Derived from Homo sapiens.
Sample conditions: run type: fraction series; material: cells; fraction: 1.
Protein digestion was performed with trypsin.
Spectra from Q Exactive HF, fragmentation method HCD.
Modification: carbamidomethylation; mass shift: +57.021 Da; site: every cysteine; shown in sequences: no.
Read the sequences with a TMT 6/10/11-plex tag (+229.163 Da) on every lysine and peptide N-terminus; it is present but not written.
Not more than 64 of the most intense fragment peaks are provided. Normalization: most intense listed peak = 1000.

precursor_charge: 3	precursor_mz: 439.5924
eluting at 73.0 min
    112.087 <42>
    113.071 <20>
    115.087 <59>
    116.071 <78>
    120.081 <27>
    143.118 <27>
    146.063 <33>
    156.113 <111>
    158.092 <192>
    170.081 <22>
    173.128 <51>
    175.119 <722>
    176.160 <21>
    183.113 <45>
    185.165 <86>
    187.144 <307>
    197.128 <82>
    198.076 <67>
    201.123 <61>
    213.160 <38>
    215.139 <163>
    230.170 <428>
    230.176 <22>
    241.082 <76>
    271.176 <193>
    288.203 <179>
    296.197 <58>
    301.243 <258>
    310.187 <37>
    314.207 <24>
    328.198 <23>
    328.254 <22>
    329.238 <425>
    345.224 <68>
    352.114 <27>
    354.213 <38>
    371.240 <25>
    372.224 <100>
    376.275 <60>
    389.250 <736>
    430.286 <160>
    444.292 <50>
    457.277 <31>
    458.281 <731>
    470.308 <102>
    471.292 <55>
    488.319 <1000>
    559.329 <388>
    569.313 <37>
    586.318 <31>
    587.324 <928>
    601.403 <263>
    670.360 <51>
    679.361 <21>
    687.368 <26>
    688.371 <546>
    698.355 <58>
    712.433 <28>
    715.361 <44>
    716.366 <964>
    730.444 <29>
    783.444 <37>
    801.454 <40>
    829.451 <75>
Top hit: VEEEIVTLR
Est. probability: 0.99
Mods: only the fixed ones | Precursor mass error: +0.3 ppm | Bonds covered: 8 of 8 | Protein match: Tumor protein D54 (TPD52L2, O43399) | Taxon: Homo sapiens | Precursor neutral mass: 1315.755 Da
Peak labels: {"112.087": "immonium R-NH3", "158.092": "y1-NH3", "173.128": "int. VT-CO", "175.119": "y1", "183.113": "int. VT-H2O", "185.165": "int. IV-CO", "187.144": "int. TL-CO", "197.128": "int. TL-H2O", "201.123": "int. VT", "213.160": "int. IV", "215.139": "int. TL", "230.170": "whole tag", "271.176": "y2-NH3", "288.203": "y2", "296.197": "int. IVT-H2O", "301.243": "a1", "314.207": "int. IVT", "329.238": "b1", "371.240": "y3-H2O", "372.224": "y3-NH3", "389.250": "y3", "430.286": "a2", "458.281": "b2", "470.308": "y4-H2O", "471.292": "y4-NH3", "488.319": "y4", "559.329": "a3", "569.313": "b3-H2O", "587.324": "b3", "601.403": "y5", "688.371": "a4", "698.355": "b4-H2O", "712.433": "y6-H2O", "716.366": "b4", "730.444": "y6", "801.454": "a5", "829.451": "b5"}